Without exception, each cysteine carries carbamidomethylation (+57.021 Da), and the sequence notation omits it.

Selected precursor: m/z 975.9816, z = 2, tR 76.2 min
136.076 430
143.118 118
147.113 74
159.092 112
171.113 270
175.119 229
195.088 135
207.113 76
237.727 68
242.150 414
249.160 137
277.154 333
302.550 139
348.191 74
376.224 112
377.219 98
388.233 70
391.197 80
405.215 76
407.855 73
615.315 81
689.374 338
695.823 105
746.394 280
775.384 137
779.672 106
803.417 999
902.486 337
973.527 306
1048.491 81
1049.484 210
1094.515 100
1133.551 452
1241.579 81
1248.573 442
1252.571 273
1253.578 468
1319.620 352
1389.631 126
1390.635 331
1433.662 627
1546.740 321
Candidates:
1) AVAYLNADCAVGGPGFNVR - 0.99
Modifications: only the fixed ones
Share of listed intensity explained: 73%
Backbone bonds with an ion: 14 of 18
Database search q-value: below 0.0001
From protein: Glutamate carboxypeptidase 2 (KK1_015872, A0A151T2V8)
Protein positions: 404-422
Order not fixed by the main ion series: A1-V2, P14-F16, N17-V18
What each peak is:
175.119 y1+ +R
388.233 y3+ +NV
689.374 y6+ +PGF
746.394 y7+ +G
803.417 y8+ +G
902.486 y9+ +V
973.527 y10+ +A
1133.551 y11+ +C
1248.573 y12+ +D
1319.620 y13+ +A
1433.662 y14+ +N
1546.740 y15+ +L
171.113 b2+ +AV
242.150 b3+ +A
405.215 b4+ +Y
1049.484 b10+
615.315 b6-NH3+
143.118 a2+
377.219 a4+
249.160 internal YL-CO
277.154 internal YL
348.191 internal AYL
391.197 internal YLN
136.076 immonium Y

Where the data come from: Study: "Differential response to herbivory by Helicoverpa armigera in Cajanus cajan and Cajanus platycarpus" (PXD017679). Sample species: Cajanus cajan. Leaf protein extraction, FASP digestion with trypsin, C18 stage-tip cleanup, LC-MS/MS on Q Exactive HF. Experimental condition: material: leaf. Protease: trypsin. The mass spectrometer used for acquisition was Q Exactive HF.